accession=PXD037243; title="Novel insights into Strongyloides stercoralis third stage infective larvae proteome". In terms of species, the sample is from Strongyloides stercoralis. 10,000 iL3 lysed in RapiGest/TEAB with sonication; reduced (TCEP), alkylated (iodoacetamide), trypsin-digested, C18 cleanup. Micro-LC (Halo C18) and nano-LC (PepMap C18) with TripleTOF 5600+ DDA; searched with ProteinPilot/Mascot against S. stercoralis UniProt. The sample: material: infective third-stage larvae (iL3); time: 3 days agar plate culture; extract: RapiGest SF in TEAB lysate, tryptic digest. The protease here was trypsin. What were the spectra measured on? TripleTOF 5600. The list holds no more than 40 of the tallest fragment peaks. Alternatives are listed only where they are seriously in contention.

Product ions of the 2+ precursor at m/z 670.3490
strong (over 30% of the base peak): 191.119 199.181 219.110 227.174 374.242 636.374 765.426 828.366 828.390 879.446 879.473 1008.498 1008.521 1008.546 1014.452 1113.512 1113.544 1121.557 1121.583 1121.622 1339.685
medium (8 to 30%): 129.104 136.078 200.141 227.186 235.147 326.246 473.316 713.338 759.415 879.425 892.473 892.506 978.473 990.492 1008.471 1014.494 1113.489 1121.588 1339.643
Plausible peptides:
#1 AFIENEYVNLK | 99%
Modified residues: none | Formula: C62H94N14O19 | Calculated monoisotopic mass: 1338.6820 Da | Backbone bonds with an ion: 7 of 10 | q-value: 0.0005 | Protein: NADH dehydrogenase [ubiquinone] 1 alpha subcomplex subunit 2 (A0A0K0E0B3) | Precursor neutral mass: 1338.683 Da | Order not fixed by the main ion series: A1-F2, N9-K11
Peak labels: 374.242 y3 | 473.316 y4 | 636.374 y5 | 765.426 y6 | 879.446 y7 | 1008.498 y8 | 1121.583 y9 | 219.110 b2 | 129.104 y1-H2O | 990.492 y8-H2O | 191.119 a2 | 1339.685 prec | 136.078 imm(Y)